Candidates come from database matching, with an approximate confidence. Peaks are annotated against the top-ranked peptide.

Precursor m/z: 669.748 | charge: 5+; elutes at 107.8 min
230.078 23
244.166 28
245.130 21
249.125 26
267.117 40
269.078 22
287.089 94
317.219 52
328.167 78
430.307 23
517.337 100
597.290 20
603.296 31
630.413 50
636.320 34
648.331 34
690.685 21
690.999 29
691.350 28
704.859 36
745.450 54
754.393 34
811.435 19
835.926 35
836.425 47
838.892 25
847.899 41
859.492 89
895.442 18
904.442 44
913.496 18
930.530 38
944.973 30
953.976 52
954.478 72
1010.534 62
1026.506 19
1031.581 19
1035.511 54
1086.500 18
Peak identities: -
Top hit: no confident match

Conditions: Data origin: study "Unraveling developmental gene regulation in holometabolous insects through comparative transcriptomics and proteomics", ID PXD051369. Source organism: Bombyx mori. Sample conditions: material: whole animal; time: pupa, day 3 post-pupation; stage: pupa. Enzyme: trypsin. Measured on Orbitrap Exploris 480 (HCD).